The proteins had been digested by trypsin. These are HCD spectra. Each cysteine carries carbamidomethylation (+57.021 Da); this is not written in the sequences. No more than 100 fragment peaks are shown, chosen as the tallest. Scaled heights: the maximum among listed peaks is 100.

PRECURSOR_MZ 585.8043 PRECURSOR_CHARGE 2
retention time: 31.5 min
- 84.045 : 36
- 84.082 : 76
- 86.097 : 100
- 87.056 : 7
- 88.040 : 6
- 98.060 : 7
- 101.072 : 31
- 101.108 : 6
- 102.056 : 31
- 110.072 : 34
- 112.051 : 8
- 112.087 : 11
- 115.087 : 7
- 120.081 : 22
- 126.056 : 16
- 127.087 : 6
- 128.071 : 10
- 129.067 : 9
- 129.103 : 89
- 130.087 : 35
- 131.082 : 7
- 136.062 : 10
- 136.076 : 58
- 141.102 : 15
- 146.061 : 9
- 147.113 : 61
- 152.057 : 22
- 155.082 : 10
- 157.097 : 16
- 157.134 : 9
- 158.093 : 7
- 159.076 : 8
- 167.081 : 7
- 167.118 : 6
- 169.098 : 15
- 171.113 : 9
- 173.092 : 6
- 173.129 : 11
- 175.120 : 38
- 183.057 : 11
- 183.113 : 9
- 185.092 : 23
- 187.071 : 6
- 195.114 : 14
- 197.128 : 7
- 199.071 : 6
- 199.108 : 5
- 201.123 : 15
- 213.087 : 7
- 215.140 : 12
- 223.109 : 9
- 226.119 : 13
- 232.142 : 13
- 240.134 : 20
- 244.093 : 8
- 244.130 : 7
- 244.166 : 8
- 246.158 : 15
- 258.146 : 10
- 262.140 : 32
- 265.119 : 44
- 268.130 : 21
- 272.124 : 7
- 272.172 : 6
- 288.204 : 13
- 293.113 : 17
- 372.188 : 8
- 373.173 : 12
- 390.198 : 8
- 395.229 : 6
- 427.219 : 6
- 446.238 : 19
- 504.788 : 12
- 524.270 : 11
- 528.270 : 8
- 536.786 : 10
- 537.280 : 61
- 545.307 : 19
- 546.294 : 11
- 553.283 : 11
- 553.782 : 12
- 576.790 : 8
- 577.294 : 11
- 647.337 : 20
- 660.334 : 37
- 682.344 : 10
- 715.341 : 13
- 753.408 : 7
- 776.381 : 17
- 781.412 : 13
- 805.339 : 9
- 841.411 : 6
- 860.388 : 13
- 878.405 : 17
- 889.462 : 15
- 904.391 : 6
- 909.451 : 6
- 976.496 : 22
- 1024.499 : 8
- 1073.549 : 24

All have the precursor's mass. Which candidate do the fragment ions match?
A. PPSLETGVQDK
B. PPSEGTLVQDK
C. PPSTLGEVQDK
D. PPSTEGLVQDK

Best fit: A

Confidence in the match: 0.99
Peaks accounted for: [(86.097, "imm(L/I)"), (129.103, "y1-H2O"), (84.082, "imm(K-NH3)"), (147.113, "y1"), (537.280, "y10(2+)"), (84.045, "imm(E-H2O)"), (130.087, "y1-NH3"), (262.140, "y2"), (101.072, "imm(Q)"), (102.056, "imm(E)"), (1073.549, "y10"), (976.496, "y9"), (240.134, "int(TGV-H2O)"), (647.337, "y6"), (776.381, "y7"), (889.462, "y8"), (195.114, "b2"), (781.412, "b8"), (373.173, "y3-NH3"), (546.294, "y5"), (524.270, "b5"), (577.294, "parent-NH3(2+)"), (682.344, "b7"), (258.146, "int(TGV)"), (1024.499, "b10"), (372.188, "y3-H2O"), (390.198, "y3"), (528.270, "int(PSLET)"), (244.130, "y2-H2O"), (427.219, "int(PSLE)"), (88.040, "imm(D)"), (101.108, "imm(K)"), (167.118, "a2"), (395.229, "b4")]